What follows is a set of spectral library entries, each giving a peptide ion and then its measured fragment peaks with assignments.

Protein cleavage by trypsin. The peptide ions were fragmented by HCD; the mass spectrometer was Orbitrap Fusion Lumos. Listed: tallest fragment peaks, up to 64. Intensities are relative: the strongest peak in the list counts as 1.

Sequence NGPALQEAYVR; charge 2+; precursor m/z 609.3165
129.066:0.07
129.102:0.07
130.086:0.05
133.043:0.07
136.076:0.04 (imm Y)
141.102:0.08 (internal PA-CO)
144.076:0.07 (a2)
147.112:0.07
169.097:0.10 (internal PA)
172.071:0.06 (b2)
175.119:0.13 (y1)
178.264:0.35
197.128:0.05
215.139:0.07
224.103:0.09
226.118:0.10 (internal GPA)
236.103:0.05
242.150:0.05 (internal LQ)
252.098:0.15 (b3-NH3)
269.124:0.17 (b3)
274.187:0.07 (y2)
275.171:0.16
282.181:0.05 (internal PAL)
295.140:0.08
306.109:0.04
311.208:0.06
312.166:0.04 (a4)
322.151:0.04 (b4-H2O)
323.135:0.30 (b4-NH3)
339.202:0.03 (internal GPAL)
340.161:0.08 (b4)
388.254:0.06
408.223:0.05
435.234:0.04 (b5-H2O)
436.218:0.07 (b5-NH3)
437.250:0.11 (y3)
439.739:0.06 (y7^2)
461.249:0.06
479.262:0.05
499.287:0.06
508.287:0.27 (y4)
516.314:0.05
523.785:0.62 (y9^2)
552.295:0.12 (y10^2)
557.287:0.07
574.334:0.07
591.362:0.06
592.347:0.05
600.312:0.12 (prec-H2O^2)
637.330:0.45 (y5)
688.363:0.19
702.393:0.11
720.405:0.04
747.380:0.04 (y6-H2O)
748.364:0.12 (y6-NH3)
765.388:1.00 (y6)
773.429:0.06
831.453:0.04
847.406:0.04
848.394:0.13
878.472:0.77 (y7)
949.508:0.26 (y8)
1046.561:0.22 (y9)
1113.566:0.14
Match confidence: 0.99

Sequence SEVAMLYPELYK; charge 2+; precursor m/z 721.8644
127.381:0.06
129.102:0.09 (y1-H2O)
130.086:0.14 (y1-NH3)
136.075:0.13 (imm Y)
139.189:0.05
145.435:0.06
146.263:0.06
147.112:0.17 (y1)
173.128:0.17
178.263:1.00
185.165:0.07
189.087:0.10 (a2)
197.128:0.11
201.123:0.23
215.102:0.10
217.081:0.42 (b2)
286.139:0.10
314.206:0.09
316.150:0.22 (b3)
340.187:0.10 (internal PEL)
353.219:0.09
358.133:0.07
369.175:0.12 (b4-H2O)
371.229:0.13
387.187:0.18 (b4)
432.394:0.08
503.251:0.09 (internal LYPE)
525.191:0.08
536.250:0.19
564.794:0.09
582.636:0.08
649.357:0.37 (y5)
710.401:0.10
713.805:0.09
812.418:0.33 (y6)
814.469:0.09
919.526:0.11
925.505:0.22 (y7)
981.515:0.22
1056.540:0.20 (y8)
1127.574:0.30 (y9)
Match confidence: 0.99

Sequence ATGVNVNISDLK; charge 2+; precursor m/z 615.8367
115.086:0.09
120.080:0.63
129.102:0.47 (y1-H2O)
130.086:0.23 (y1-NH3)
136.075:1.00
145.097:0.14 (a2)
147.112:0.50 (y1)
173.091:0.14 (b2)
173.128:0.19
175.118:0.18
178.264:0.84
194.528:0.08
200.139:0.09
201.123:0.11
212.102:0.27 (b3-H2O)
213.087:0.09
218.150:0.17
223.590:0.08
243.133:0.25
260.196:0.37 (y2)
261.122:0.08
265.119:0.10
301.186:0.23 (a4)
305.412:0.08
329.180:0.11 (b4)
356.217:0.45
357.216:0.08 (y3-H2O)
373.279:0.12
410.246:0.08
422.785:0.08
423.438:0.09
442.262:0.08
460.882:0.09
462.255:0.14 (y4)
476.667:0.08
490.261:0.11
522.223:0.22
544.246:0.08
553.246:0.10
559.206:0.10
576.249:0.08
577.217:0.14
584.257:0.19
593.259:0.29
618.322:0.09
661.308:0.14
662.307:0.45
678.363:0.09
689.384:0.32 (y6)
719.401:0.09
726.849:0.12
727.276:0.09
733.312:0.20
778.419:0.37
788.447:0.16 (y7)
790.368:0.20
796.320:0.11
886.463:0.08
902.493:0.57 (y8)
959.462:0.12
968.383:0.11
1011.413:0.08
1040.416:0.09
1058.581:0.33 (y10)
Match confidence: 0.99

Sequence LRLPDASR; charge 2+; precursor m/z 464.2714
102.055:0.08
110.071:0.13
112.087:0.07 (imm R-NH3)
115.086:0.07
120.080:0.07
129.102:0.48
130.086:0.10
136.075:0.10
147.112:0.12
157.133:0.07
169.133:0.06
171.112:0.07
175.118:0.40 (y1)
178.264:1.00
197.127:0.06
201.123:0.06
203.117:0.06
204.134:0.08
253.165:0.28 (b2-NH3)
267.116:0.11
270.191:0.16 (b2)
284.865:0.05
300.630:0.06
304.678:0.07
333.187:0.44 (y3)
361.221:0.06
363.687:0.06
370.067:0.07
371.239:0.11
372.201:0.06
383.277:0.06 (b3)
390.052:0.06
400.230:0.17
411.261:0.06
414.762:0.08
417.220:0.17
429.220:0.09
431.715:0.18
438.871:0.07
442.703:0.11
455.265:0.10 (prec-H2O^2)
485.281:0.07
513.937:0.06
516.289:0.08
517.290:0.10
523.364:0.07
542.233:0.06
545.266:0.28 (y5)
571.317:0.11
595.354:0.47 (b5)
612.306:0.10
626.565:0.06
631.314:0.10
632.319:0.23
642.359:0.12
658.350:0.32 (y6)
661.306:0.12
666.392:0.12 (b6)
700.423:0.15
760.388:0.07
771.435:0.06
779.388:0.07
789.371:0.06
797.424:0.07 (y7-NH3)
Match confidence: 0.99